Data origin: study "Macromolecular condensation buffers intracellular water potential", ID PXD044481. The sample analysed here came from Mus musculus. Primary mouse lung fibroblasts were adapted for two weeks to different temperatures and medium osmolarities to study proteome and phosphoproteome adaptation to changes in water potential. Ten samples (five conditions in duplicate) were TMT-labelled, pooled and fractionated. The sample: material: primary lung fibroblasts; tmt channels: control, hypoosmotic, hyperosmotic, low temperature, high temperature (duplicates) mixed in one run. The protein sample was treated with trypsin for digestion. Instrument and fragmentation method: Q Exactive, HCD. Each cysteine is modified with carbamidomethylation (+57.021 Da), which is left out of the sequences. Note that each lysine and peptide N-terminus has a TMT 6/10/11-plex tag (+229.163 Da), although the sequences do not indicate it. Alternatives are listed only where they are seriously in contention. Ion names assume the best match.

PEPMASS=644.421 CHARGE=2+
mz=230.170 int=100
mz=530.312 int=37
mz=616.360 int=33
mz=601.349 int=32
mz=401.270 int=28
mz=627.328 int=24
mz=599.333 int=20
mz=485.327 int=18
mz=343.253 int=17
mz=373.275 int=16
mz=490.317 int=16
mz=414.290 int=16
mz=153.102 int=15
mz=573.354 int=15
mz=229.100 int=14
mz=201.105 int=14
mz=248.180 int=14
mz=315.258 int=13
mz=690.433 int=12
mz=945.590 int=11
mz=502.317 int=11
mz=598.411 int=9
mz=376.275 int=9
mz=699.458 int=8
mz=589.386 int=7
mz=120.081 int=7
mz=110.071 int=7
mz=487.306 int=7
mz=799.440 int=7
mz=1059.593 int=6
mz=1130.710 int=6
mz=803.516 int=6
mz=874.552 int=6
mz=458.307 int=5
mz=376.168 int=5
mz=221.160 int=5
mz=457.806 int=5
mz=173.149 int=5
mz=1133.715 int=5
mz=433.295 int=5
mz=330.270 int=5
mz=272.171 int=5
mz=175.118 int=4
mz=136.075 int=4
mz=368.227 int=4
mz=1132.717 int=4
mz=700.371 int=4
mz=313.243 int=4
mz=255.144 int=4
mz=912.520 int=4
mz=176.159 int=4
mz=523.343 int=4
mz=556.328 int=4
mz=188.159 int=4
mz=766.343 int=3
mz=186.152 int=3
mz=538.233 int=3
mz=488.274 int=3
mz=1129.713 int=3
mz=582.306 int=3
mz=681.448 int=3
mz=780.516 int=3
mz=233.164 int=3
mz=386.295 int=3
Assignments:
* 376.28 = y1
* 433.30 = y2
* 490.32 = y3
* 589.39 = y4
* 690.43 = y5
* 803.52 = y6
* 874.55 = y7
* 945.59 = y8
* 343.25 = b1
* 414.29 = b2
* 485.33 = b3
* 598.41 = b4
* 699.46 = b5
* 681.45 = b5-H2O
* 780.52 = b6-H2O
* 315.26 = a1
* 386.30 = a2
* 230.17 = cleaved tag
What it could be:
1. IAALTVGGK - 99%
Intensity explained: 38%
Cleavages seen: 8 of 8
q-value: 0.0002
Protein: Large ribosomal subunit protein uL3m (Mrpl3, Q99N95)
Residues: 142-150
Measured neutral mass: 1286.827 Da